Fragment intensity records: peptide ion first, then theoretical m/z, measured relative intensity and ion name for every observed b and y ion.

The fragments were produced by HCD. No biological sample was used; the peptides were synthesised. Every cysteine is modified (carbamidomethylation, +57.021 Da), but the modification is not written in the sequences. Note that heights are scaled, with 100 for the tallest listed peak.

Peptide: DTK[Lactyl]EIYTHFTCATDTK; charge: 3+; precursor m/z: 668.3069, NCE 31
[
248.160 <100> y2,
217.082 <42> b2,
330.166 <34> b5 2+,
147.113 <32> y1,
417.198 <28> b3,
546.241 <16> b4,
363.187 <10> y3,
464.235 <10> y4,
535.272 <8> y5,
659.325 <5> b5,
928.904 <3> b15 2+,
820.867 <3> b13 2+,
923.436 <2> b7,
822.388 <2> b6,
1308.611 <1> b10,
462.221 <1> b7 2+,
209.103 <1> b3 2+,
1207.563 <1> b9,
1181.526 <1> y10
]

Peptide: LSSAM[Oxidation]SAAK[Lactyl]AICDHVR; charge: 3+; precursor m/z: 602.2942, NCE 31
[
175.119 <100> y1,
201.123 <61> b2,
411.246 <38> y3,
274.187 <20> y2,
468.229 <15> b9 2+,
735.334 <8> b8,
263.640 <8> y4 2+,
593.260 <7> b6,
206.127 <4> y3 2+,
506.228 <4> b5,
1006.487 <3> b10,
815.882 <2> b15 2+,
935.450 <1> b9
]

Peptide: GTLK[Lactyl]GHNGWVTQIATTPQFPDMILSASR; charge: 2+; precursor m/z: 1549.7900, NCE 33
[
777.429 <100> y7,
989.508 <87> y9,
1361.688 <81> y12,
666.357 <66> b6,
175.119 <62> y1,
1464.759 <45> b13,
780.400 <44> b7,
1634.821 <37> y15,
1136.577 <36> y10,
1462.734 <34> b27 2+,
1462.736 <34> y13,
1023.501 <28> b9,
420.220 <25> y4
]

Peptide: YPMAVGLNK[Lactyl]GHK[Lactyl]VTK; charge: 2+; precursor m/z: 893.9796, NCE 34
[
1225.690 <100> y10,
463.201 <51> b4,
261.123 <42> b2,
1324.758 <42> y11,
1055.584 <31> y8,
1395.795 <30> y12,
741.425 <28> y6,
248.160 <21> y2,
1526.836 <21> y13,
392.164 <20> b3,
812.448 <20> y14 2+,
547.345 <18> y4,
684.404 <16> y5,
941.541 <14> y7,
562.269 <14> b5,
1168.668 <14> y9,
347.229 <14> y3,
698.401 <8> y12 2+,
147.113 <8> y1,
763.922 <7> y13 2+,
1240.614 <6> b11,
619.291 <5> b6,
662.883 <5> y11 2+,
732.375 <5> b7,
613.349 <4> y10 2+,
1440.730 <4> b12,
720.869 <4> b12 2+,
1046.534 <3> b9,
1539.799 <2> b13
]

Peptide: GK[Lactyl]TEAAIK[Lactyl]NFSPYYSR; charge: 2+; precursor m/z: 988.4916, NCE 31
[
1233.590 <100> y9,
685.330 <86> y5,
1033.474 <70> y8,
772.362 <64> y6,
258.145 <58> b2,
1346.674 <45> y10,
1417.711 <40> y11,
262.151 <37> y2,
359.193 <35> b3,
919.431 <31> y7,
425.214 <22> y3,
175.119 <19> y1,
630.309 <17> b6,
488.235 <13> b4,
1488.748 <11> y12,
559.272 <11> b5,
1617.791 <11> y13,
1718.838 <8> y14,
743.393 <7> b7,
588.278 <6> y4,
943.509 <4> b8,
1204.621 <3> b10,
901.436 <3> b15 2+,
1057.552 <2> b9,
709.359 <2> y11 2+,
646.330 <1> b11 2+,
1801.864 <1> b15
]